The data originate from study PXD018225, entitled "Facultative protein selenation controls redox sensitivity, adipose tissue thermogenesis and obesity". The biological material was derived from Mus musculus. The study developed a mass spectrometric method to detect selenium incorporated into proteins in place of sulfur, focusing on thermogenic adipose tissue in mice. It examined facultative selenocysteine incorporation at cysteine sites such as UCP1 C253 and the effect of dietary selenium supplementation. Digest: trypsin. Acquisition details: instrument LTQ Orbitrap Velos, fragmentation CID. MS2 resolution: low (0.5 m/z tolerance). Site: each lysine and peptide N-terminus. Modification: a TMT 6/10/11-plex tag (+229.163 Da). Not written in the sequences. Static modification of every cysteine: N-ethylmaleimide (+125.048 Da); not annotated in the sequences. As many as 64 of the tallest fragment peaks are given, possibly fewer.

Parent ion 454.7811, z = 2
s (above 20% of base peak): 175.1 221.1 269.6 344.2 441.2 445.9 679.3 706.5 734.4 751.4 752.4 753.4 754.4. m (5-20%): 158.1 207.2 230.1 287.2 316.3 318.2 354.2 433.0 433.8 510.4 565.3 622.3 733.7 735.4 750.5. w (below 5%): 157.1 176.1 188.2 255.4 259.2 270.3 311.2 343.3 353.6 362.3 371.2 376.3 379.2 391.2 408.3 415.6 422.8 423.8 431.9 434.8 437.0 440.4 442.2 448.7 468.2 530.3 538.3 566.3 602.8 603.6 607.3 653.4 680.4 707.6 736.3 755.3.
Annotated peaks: 175.1 [y1], 371.2 [y3], 468.2 [y4], 565.3 [y5], 622.3 [y6], 287.2 [b1], 344.2 [b2], 441.2 [b3], 538.3 [b4], 734.4 [b6], 157.1 [y1-H2O], 158.1 [y1-NH3], 354.2 [y3-NH3], 259.2 [a1], 316.3 [a2], 607.3 [a5], 445.9 [p-H2O²⁺], 442.2 [b3 13C], 566.3 [y5 13C], 735.4 [b6 13C]
Leading candidate: GGPPPVR, probability 0.99
Modifications: only the fixed ones
Molecular formula: C38[13C]4H70N11[15N]O10
Calculated mass: 907.5442 Da
Bond coverage: 5 of 6
Measured neutral mass: 907.548 Da